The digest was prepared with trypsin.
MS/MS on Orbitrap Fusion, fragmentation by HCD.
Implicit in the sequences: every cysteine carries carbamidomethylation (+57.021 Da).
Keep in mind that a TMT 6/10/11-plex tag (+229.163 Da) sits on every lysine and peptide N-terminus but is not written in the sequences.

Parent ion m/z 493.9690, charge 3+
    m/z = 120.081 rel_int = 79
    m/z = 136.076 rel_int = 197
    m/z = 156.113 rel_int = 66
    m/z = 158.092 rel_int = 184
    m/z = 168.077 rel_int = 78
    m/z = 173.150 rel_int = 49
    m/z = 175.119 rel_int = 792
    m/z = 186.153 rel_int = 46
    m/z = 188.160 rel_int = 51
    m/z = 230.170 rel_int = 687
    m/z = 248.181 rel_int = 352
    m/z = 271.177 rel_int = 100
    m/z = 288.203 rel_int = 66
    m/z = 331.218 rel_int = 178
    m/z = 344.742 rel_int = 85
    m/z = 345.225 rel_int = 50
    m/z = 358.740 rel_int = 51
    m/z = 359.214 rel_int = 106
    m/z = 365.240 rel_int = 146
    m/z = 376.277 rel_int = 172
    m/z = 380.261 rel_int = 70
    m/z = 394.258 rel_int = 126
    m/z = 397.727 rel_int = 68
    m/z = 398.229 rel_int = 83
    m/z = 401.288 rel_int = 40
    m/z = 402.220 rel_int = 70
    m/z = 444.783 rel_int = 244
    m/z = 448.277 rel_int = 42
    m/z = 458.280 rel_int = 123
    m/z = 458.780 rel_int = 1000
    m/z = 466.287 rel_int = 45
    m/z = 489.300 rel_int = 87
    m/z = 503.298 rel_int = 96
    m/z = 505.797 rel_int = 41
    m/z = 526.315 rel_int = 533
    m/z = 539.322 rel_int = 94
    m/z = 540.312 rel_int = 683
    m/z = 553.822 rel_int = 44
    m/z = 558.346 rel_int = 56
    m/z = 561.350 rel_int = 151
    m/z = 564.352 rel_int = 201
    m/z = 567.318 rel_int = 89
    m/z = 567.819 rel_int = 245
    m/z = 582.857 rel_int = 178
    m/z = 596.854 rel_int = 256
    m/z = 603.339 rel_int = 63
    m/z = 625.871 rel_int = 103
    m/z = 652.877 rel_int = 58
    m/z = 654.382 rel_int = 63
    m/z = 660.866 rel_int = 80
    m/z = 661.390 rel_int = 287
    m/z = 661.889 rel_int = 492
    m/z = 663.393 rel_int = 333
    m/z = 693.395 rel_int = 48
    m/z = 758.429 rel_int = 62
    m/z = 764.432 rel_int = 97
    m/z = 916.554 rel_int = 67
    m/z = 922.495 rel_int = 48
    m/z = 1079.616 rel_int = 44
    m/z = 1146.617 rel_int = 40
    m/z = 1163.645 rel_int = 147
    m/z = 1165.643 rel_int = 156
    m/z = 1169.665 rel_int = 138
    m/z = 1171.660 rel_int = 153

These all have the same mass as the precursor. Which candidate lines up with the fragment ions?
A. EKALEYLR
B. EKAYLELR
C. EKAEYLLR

Best fit: C
Count the b and y ions that match: 9 for A, 9 for B and 15 for C.

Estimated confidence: confident
Peak identities: 175.12 = y1; 288.20 = y2; 401.29 = y3; 564.35 = y4; 693.40 = y5; 764.43 = y6; 561.35 = y7(2+); 359.21 = b1; 358.74 = b2(2+); 394.26 = b3(2+); 916.55 = b4; 458.78 = b4(2+); 1079.62 = b5; 540.31 = b5(2+); 596.85 = b6(2+); 158.09 = y1-NH3; 271.18 = y2-NH3; 331.22 = a1; 558.35 = int(KAE); 136.08 = imm Y; 230.17 = cleaved tag